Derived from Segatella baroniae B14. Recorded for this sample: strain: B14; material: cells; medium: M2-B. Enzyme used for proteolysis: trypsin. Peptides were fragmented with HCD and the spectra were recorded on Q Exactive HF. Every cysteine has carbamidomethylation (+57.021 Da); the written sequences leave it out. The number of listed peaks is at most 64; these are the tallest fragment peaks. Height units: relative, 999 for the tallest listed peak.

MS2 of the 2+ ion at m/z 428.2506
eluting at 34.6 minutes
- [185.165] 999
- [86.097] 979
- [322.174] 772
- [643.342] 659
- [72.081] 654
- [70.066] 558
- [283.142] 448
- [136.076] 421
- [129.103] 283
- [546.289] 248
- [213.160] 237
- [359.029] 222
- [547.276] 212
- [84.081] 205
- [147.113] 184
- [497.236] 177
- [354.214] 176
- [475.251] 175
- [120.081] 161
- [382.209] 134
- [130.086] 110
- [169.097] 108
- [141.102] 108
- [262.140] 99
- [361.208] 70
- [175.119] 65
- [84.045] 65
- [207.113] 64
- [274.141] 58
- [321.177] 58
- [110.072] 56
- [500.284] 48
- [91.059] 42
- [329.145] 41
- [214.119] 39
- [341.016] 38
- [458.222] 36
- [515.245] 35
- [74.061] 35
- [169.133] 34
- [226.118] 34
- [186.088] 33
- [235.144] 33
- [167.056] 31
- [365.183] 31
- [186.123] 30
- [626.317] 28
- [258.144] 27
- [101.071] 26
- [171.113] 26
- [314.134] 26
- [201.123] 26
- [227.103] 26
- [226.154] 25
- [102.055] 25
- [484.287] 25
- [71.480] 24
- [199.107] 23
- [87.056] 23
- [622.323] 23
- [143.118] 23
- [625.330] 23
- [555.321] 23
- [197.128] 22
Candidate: VLPANVDK - confident, 99%
Mass error: +0.6 ppm
Cleavages seen: 6 of 7
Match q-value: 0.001
From protein: Putative lipoprotein (PBR_1381, D8DSX9)
Protein's organism: Segatella baroniae
Measured neutral mass: 854.487 Da
Order not fixed by the main ion series: V1-L2
Peak identities: y1 (147.113), y2 (262.140), y3 (361.208), y4 (475.251), y5 (546.289), y6 (643.342), y6^2 (322.174), b2 (213.160), y1-H2O (129.103), y1-NH3 (130.086), y4-NH3 (458.222), y6-H2O (625.330), y6-NH3 (626.317), a2 (185.165), int PA-CO (141.102), int PA (169.097), int AN (186.088), int NV-CO (186.123), int NV (214.119), int PAN (283.142), int NVD (329.145), int PANV (382.209), int PANVD (497.236), imm(P) (70.066), imm(V) (72.081), imm(K-NH3) (84.081), imm(L/I) (86.097), imm(N) (87.056)